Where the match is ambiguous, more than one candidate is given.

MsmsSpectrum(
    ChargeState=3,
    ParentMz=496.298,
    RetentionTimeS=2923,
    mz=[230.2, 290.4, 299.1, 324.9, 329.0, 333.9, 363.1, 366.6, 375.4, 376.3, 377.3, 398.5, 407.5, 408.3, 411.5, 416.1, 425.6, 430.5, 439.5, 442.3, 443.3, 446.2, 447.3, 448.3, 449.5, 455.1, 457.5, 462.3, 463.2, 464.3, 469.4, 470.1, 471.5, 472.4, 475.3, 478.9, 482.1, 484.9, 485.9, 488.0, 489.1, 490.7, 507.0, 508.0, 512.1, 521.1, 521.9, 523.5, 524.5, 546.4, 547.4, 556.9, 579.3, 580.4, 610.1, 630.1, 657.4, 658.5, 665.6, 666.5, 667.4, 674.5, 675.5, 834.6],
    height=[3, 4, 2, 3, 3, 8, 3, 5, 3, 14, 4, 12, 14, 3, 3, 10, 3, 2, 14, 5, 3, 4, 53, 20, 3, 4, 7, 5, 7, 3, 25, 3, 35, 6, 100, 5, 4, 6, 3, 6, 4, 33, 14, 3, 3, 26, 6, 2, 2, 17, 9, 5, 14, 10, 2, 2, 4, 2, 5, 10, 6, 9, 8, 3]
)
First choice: (+229.16)-LVHSM(+15.99)QVAK(+229.16), probability 99%
PTMs: a TMT 6/10/11-plex tag on the N-terminus, oxidation on M5 and a TMT 6/10/11-plex tag on K9 | Formula: C60[13C]8H117N15[15N]2O17S | Monoisotopic mass: 1485.8743 Da | Protein: Nebulin (Neb, A0A571BF58) | Location: 2082-2090 | Protein's organism: Mus musculus | Neutral mass: 1485.872 Da | Order taken from the database: L1-V2
Labelled peaks: 376.3 is y1; 447.3 is y2; 546.4 is y3; 674.5 is y4; 442.3 is b2; 579.3 is b3; 666.5 is b4; 407.5 is b5 2+; 471.5 is b6 2+; 521.1 is b7 2+; 377.3 is y1 iso1; 448.3 is y2 iso1

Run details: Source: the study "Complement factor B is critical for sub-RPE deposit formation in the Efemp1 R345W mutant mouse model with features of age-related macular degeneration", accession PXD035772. The sample material stems from Mus musculus. Whole eyes minus lens; reduction, alkylation, ethanol-chloroform precipitation, trypsin digestion, TMT11 labelling, pooled, high-pH reversed-phase fractionation into 12 fractions, SPS-MS3 on Orbitrap Fusion Lumos. The digestion used trypsin. Fragment spectra were generated by CID and measured on Orbitrap Fusion Lumos. Fragment tolerance: 0.5 m/z.